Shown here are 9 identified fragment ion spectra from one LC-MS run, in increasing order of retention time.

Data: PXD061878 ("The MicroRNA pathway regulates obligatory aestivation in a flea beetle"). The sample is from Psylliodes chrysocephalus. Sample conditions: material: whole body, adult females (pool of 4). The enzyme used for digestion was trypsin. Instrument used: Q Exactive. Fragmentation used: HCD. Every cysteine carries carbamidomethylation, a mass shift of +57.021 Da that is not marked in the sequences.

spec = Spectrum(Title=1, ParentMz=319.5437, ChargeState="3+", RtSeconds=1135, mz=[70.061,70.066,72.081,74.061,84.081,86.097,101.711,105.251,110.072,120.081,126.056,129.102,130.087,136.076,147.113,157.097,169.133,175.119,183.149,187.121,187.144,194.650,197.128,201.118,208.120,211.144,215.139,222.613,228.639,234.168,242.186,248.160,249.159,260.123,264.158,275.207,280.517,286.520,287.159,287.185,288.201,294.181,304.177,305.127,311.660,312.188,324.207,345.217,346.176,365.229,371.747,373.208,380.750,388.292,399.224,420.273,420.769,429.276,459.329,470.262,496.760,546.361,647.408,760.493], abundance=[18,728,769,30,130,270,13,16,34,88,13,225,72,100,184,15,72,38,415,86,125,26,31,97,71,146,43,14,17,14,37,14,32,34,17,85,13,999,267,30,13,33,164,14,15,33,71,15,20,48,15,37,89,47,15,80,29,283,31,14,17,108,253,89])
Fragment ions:
  147.113 y1
  74.061 y1^2+
  275.207 y2
  388.292 y3
  194.650 y3^2+
  459.329 y4
  546.361 y5
  647.408 y6
  324.207 y6^2+
  760.493 y7
  380.750 y7^2+
  429.276 y8^2+
  286.520 y8^3+
  197.128 b2
  129.102 y1-18
  130.087 y1-17
  371.747 y7-18^2+
  420.273 y8-18^2+
  169.133 a2
  183.149 int. PL-28
  187.144 int. LT-28
  211.144 int. PL
  215.139 int. LT
  242.186 int. LK
  260.123 int. TSA
  373.208 int. LTSA
  399.224 int. PLTS
  470.262 int. PLTSA
  70.066 imm(P)
  72.081 imm(V)
  84.081 imm(K-17)
  86.097 imm(L/I)
Putative peptide: VPLTSALKK
How sure: 99%
Calculated mass: 955.6066 Da
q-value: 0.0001
Source protein: Calcium-transporting ATPase (PSYICH_LOCUS15424, A0A9P0DBF1)
Neutral mass: 955.609 Da
Order not fixed by the main ion series: none

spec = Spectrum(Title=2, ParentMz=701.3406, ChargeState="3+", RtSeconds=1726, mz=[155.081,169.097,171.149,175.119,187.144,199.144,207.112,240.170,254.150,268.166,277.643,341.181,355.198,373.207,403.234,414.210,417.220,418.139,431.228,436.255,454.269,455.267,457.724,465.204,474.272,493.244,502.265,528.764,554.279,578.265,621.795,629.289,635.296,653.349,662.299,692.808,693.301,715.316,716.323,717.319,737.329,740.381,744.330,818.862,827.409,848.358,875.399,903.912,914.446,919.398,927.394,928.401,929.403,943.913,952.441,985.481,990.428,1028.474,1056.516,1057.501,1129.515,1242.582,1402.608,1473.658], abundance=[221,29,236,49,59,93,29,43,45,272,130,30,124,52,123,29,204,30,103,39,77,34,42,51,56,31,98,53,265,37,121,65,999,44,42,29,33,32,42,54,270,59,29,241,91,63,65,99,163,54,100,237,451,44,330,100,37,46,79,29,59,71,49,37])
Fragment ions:
  175.119 y1
  417.220 y4
  554.279 y5
  277.643 y5^2+
  653.349 y6
  740.381 y7
  827.409 y8
  414.210 y8^2+
  914.446 y9
  457.724 y9^2+
  985.481 y10
  493.244 y10^2+
  1056.516 y11
  528.764 y11^2+
  1242.582 y13
  621.795 y13^2+
  1402.608 y14
  1473.658 y15
  737.329 y15^2+
  818.862 y16^2+
  875.399 y17^2+
  903.912 y18^2+
  952.441 y19^2+
  635.296 y19^3+
  199.144 b2
  692.808 y14-18^2+
  693.301 y14-17^2+
  171.149 a2
  155.081 int. PG
  254.150 int. VPG
  268.166 int. PGL
  418.139 int. ACGE
  431.228 int. PGLY
  502.265 int. PGLYA
  662.299 int. PGLYAC
Putative peptide: VVPGLYACGEAASSSVHGANR
How sure: 99%
Calculated mass: 2101.0011 Da
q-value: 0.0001
Source protein: Succinate dehydrogenase [ubiquinone] flavoprotein subunit, mitochondrial (PSYICH_LOCUS6849, A0A9P0CTY8)
Neutral mass: 2101.000 Da
Order not fixed by the main ion series: G9-E10, G18-N20

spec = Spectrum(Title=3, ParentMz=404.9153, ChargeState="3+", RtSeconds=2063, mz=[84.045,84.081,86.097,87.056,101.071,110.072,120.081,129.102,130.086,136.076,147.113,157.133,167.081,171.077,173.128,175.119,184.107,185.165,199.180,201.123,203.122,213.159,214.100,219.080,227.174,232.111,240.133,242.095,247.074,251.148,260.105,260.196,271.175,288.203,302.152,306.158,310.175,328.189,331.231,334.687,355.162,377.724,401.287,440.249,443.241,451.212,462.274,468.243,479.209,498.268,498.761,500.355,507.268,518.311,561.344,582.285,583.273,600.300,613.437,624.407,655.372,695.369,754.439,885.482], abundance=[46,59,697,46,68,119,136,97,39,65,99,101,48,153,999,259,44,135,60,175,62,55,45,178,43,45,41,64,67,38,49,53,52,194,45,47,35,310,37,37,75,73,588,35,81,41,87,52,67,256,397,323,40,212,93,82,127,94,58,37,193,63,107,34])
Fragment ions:
  175.119 y1
  288.203 y2
  401.287 y3
  500.355 y4
  613.437 y5
  600.300 b5
  271.175 y2-17
  240.133 b2-17
  120.081 b2-18^2+
  355.162 b3-17
  468.243 b4-17
  582.285 b5-18
  583.273 b5-17
  695.369 b6-18
  101.071 a1
  328.189 int. DIV
  84.045 imm(Q-17)
  84.081 imm(K-17)
  86.097 imm(L/I)
Putative peptide: QKDIDIVIIR
How sure: 99%
Calculated mass: 1211.7238 Da
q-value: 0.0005
Source protein: Isopropylmalate dehydrogenase-like domain-containing protein (PSYICH_LOCUS4458, A0A9P0CR28)
Neutral mass: 1211.724 Da
Order not fixed by the main ion series: Q1-D5

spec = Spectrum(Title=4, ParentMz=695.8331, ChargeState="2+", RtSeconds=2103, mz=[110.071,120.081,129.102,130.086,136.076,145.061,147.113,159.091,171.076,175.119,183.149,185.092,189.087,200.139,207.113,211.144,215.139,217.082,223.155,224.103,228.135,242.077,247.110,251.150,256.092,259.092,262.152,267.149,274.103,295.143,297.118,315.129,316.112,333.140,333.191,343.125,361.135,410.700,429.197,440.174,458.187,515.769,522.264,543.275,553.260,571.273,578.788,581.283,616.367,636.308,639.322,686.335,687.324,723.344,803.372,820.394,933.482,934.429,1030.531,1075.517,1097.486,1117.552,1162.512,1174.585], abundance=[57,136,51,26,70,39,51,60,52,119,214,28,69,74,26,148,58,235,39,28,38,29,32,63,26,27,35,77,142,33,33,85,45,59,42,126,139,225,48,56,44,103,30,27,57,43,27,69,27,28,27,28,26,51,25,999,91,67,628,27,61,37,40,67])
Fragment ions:
  175.119 y1
  522.264 y4
  636.308 y5
  723.344 y6
  820.394 y7
  410.700 y7^2+
  933.482 y8
  1030.531 y9
  515.769 y9^2+
  1117.552 y10
  1174.585 y11
  217.082 b2
  274.103 b3
  361.135 b4
  458.187 b5
  571.273 b6
  803.372 y7-17
  578.788 y11-18^2+
  256.092 b3-18
  343.125 b4-18
  440.174 b5-18
  553.260 b6-18
  189.087 a2
  333.140 a4
  543.275 a6
  687.324 prec-17^2+
  145.061 int. GS
  183.149 int. PL-28
  185.092 int. SP
  211.144 int. PL
  120.081 imm(F)
Putative peptide: TDGSPLPSNAFER
How sure: 99%
Calculated mass: 1389.6525 Da
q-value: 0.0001
Source protein: Basement membrane-specific heparan sulfate proteoglycan core protein (PSYICH_LOCUS13547, A0A9P0D2X8)
Neutral mass: 1389.652 Da
Order not fixed by the main ion series: T1-D2, A10-E12

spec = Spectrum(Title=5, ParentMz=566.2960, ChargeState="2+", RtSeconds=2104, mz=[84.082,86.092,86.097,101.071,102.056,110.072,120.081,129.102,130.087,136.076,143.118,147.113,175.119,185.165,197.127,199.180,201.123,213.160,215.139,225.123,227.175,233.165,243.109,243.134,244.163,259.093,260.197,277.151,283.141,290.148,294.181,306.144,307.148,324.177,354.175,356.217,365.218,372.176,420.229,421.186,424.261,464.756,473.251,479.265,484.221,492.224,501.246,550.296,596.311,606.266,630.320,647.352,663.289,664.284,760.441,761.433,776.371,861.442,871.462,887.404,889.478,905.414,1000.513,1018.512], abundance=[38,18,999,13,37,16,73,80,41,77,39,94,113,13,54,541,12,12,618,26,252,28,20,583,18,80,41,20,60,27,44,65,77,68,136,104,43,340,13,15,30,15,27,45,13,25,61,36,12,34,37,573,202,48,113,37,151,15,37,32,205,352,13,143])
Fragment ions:
  175.119 y1
  290.148 y2
  421.186 y3
  492.224 y4
  606.266 y5
  663.289 y6
  776.371 y7
  905.414 y8
  227.175 b2
  356.217 b3
  887.404 y8-18
  199.180 a2
  243.109 int. GNA
  86.097 imm(L/I)
  102.056 imm(E)
Putative peptide: IIELGNAMDR
How sure: 99%
Calculated mass: 1130.5754 Da
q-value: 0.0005
Source protein: DUF19 domain-containing protein (PSYICH_LOCUS6243, A0A9P0GD46)
Neutral mass: 1130.577 Da
Order not fixed by the main ion series: none
Probably co-isolated: IEELPANAFK [z=2] - y1 147.113, b2 243.134, y2 294.181, y3 365.218, b3 372.176, y5 550.296, y6 647.352, y8 889.478

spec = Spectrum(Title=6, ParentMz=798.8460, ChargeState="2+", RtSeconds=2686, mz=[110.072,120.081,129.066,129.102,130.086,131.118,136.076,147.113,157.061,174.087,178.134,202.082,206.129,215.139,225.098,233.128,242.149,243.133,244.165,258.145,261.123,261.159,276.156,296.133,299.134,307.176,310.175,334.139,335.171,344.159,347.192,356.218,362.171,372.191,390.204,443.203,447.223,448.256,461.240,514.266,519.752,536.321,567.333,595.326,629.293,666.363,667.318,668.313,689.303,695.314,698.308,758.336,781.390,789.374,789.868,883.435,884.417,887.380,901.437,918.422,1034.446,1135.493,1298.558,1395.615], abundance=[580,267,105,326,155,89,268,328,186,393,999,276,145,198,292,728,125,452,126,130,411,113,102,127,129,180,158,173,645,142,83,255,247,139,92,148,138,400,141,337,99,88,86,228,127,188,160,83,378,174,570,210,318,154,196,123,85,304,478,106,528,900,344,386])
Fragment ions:
  147.113 y1
  310.175 y2
  514.266 y4
  629.293 y5
  758.336 y6
  887.380 y7
  1034.446 y8
  1135.493 y9
  1298.558 y10
  1395.615 y11
  698.308 y11^2+
  202.082 b2
  299.134 b3
  129.102 y1-18
  130.086 y1-17
  689.303 y11-18^2+
  174.087 a2
  344.159 int. PYT-18
  362.171 int. PYT
  120.081 imm(F)
  136.076 imm(Y)
Putative peptide: NSPYTFEEDGFYK
How sure: 99%
Calculated mass: 1595.6780 Da
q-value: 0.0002
Source protein: Cytochrome b5-related protein (PSYICH_LOCUS10420, A0A9P0D0U0)
Neutral mass: 1595.677 Da
Order not fixed by the main ion series: N1-S2, G10-F11

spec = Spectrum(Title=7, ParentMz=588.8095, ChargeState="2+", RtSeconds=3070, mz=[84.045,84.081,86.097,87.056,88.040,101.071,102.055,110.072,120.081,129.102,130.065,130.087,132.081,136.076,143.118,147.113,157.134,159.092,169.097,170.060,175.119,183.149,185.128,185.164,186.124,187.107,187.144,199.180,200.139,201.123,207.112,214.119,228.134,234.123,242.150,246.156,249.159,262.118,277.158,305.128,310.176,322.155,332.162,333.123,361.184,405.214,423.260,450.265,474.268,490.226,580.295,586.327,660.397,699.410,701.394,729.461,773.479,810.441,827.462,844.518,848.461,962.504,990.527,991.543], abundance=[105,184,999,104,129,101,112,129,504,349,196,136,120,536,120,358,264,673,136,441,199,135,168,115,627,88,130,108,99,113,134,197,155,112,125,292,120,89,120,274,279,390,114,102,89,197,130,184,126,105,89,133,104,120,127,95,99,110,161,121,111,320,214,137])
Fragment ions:
  147.113 y1
  310.176 y2
  423.260 y3
  586.327 y4
  699.410 y5
  827.462 y6
  990.527 y7
  129.102 y1-18
  130.087 y1-17
  810.441 y6-17
  322.155 a2
  580.295 prec-17^2+
  405.214 int. YQL
  84.045 imm(Q-17)
  84.081 imm(K-17)
  86.097 imm(L/I)
  101.071 imm(Q)
  136.076 imm(Y)
  159.092 imm(W)
Putative peptide: WYQLYIYK
How sure: 99%
Calculated mass: 1175.6015 Da
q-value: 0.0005
Source protein: (S)-2-hydroxy-acid oxidase (PSYICH_LOCUS1715, A0A9P0G381)
Neutral mass: 1175.604 Da
Order not fixed by the main ion series: none

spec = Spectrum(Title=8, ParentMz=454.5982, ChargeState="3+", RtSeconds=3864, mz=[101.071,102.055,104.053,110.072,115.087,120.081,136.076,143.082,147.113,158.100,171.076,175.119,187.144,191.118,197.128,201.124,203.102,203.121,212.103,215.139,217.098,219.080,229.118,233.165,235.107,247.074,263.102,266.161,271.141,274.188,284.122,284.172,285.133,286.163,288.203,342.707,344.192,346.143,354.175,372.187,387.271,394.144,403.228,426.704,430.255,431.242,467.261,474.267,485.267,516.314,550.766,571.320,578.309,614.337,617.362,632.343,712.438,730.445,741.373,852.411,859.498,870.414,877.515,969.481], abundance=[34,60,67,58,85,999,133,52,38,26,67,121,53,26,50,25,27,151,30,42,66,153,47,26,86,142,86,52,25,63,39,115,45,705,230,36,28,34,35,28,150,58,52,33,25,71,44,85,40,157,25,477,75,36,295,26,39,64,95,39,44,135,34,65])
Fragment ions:
  175.119 y1
  274.188 y2
  387.271 y3
  516.314 y4
  617.362 y5
  730.445 y6
  877.515 y7
  143.082 b2
  271.141 b3
  372.187 b4
  485.267 b5
  632.343 b6
  712.438 y6-18
  859.498 y7-18
  430.255 y7-18^2+
  354.175 b4-18
  467.261 b5-18
  115.087 a2
  344.192 a4
  101.071 imm(Q)
  102.055 imm(E)
  120.081 imm(F)
Putative peptide: AAQTLFLTELVR
How sure: 99%
Calculated mass: 1360.7715 Da
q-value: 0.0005
Source protein: 4Fe-4S ferredoxin-type domain-containing protein (PSYICH_LOCUS15311, A0A9P0DAB7)
Neutral mass: 1360.773 Da
Order not fixed by the main ion series: none

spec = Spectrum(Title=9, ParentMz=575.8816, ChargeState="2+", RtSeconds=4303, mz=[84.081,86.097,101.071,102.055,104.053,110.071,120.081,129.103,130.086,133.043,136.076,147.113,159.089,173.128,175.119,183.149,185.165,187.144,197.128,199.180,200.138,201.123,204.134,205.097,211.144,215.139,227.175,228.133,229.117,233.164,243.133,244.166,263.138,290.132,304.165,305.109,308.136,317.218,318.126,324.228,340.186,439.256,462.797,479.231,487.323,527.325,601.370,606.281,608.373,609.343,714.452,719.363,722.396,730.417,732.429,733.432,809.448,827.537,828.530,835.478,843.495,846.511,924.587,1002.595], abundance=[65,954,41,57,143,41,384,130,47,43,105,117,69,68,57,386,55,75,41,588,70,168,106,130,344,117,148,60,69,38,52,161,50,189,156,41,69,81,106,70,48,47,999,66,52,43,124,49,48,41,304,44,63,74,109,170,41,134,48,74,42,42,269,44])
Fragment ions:
  147.113 y1
  204.134 y2
  317.218 y3
  487.323 y5
  244.166 y5^2+
  601.370 y6
  714.452 y7
  827.537 y8
  924.587 y9
  462.797 y9^2+
  227.175 b2
  324.228 b3
  129.103 y1-18
  130.086 y1-17
  199.180 a2
  183.149 int. IP-28
  200.138 int. IN-28
  211.144 int. IP
  228.133 int. IN
  608.373 int. PLINGI
  84.081 imm(K-17)
  86.097 imm(L/I)
Putative peptide: LIPLINGILGK
How sure: 99%
Calculated mass: 1149.7485 Da
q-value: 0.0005
Source protein: Peroxisomal biogenesis factor 3 (PSYICH_LOCUS888, A0A9P0G738)
Neutral mass: 1149.749 Da
Order not fixed by the main ion series: G7-I8